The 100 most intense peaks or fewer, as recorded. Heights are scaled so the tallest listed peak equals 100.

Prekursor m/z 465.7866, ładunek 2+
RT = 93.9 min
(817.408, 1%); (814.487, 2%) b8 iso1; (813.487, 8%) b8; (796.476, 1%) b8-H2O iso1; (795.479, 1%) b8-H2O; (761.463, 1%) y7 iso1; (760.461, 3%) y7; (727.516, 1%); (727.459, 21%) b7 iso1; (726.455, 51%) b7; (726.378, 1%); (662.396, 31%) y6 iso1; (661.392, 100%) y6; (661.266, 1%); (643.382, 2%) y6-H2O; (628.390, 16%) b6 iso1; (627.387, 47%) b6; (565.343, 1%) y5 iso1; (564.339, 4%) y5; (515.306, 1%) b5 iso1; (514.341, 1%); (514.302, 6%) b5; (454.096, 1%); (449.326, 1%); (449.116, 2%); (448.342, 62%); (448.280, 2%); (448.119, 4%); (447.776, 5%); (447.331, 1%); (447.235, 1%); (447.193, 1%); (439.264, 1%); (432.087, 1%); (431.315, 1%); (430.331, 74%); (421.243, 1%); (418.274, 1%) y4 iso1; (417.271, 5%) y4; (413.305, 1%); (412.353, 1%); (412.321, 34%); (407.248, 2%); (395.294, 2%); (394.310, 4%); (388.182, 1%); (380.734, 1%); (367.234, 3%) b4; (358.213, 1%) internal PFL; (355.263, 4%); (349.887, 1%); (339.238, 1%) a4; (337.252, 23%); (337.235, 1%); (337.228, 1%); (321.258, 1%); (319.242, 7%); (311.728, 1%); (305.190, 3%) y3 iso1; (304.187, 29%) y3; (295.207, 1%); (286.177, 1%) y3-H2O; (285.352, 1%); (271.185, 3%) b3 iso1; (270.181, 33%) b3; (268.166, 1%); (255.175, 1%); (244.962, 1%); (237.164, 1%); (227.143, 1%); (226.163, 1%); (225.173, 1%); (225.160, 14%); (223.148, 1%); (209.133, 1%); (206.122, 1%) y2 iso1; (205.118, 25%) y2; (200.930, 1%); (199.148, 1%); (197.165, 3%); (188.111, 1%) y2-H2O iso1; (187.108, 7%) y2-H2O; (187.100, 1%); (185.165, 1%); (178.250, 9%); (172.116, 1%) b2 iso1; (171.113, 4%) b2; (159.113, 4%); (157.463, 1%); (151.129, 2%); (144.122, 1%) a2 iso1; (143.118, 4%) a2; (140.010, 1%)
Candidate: GLVPFLVSV (0.99)
Modified residues: none
Theoretical neutral mass: 929.5586 Da
Precursor error: +0.0 ppm
Intensity explained: 60%
Cleavages seen: 7 of 8
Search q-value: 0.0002
Precursor neutral mass: 929.559 Da
Order taken from the database: G1-L2

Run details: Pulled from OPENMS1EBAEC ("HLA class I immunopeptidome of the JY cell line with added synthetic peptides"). Origin (species): Homo sapiens. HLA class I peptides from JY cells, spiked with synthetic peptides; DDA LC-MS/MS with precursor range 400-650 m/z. Experimental condition: strain: JY cell line. Enzyme: none (no digestion step). Fragmentation method: CID.